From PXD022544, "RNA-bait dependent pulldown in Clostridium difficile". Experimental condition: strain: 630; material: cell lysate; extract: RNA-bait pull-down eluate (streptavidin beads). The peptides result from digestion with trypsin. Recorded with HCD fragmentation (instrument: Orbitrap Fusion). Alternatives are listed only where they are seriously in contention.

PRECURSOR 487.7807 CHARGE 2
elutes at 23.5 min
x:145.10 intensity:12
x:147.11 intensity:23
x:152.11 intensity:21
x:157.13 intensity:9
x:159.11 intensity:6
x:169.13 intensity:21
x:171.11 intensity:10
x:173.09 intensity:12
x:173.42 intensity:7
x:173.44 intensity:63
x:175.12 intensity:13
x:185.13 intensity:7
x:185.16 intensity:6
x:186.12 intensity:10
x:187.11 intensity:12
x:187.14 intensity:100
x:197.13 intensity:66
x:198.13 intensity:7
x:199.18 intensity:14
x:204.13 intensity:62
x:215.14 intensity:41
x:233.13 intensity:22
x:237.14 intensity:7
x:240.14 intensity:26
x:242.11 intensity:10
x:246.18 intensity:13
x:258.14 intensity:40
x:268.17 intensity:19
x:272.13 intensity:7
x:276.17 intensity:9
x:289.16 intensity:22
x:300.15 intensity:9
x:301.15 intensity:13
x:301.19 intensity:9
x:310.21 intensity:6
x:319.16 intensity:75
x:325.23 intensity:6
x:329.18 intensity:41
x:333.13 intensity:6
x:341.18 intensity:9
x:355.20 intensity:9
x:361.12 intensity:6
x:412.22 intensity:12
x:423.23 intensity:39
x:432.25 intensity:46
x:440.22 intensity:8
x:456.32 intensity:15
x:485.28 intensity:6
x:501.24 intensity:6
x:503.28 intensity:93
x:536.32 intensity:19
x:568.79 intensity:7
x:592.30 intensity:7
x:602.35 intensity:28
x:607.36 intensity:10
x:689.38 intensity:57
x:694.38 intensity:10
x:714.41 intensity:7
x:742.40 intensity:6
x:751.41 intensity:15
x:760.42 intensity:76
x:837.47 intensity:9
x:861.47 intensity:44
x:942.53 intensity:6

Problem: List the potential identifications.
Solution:
- LTASVAIDGK, firm

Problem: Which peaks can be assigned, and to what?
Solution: 145.10 [int TA-CO], 147.11 [y1], 157.13 [int AI-CO], 171.11 [int VA], 173.09 [int TA], 185.13 [int AI], 186.12 [y2-H2O], 187.11 [y2-NH3], 187.14 [a2], 197.13 [b2-H2O], 204.13 [y2], 215.14 [b2], 240.14 [int ASV-H2O], 258.14 [int ASV], 268.17 [b3-H2O], 300.15 [int AID], 301.15 [y3-H2O], 319.16 [y3], 329.18 [int ASVA], 355.20 [b4-H2O], 432.25 [y4], 485.28 [y5-H2O], 503.28 [y5], 602.35 [y6], 689.38 [y7], 742.40 [y8-H2O], 760.42 [y8], 861.47 [y9]

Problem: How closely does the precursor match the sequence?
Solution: Error in ppm: +2.5 (calculated m/z 487.7795).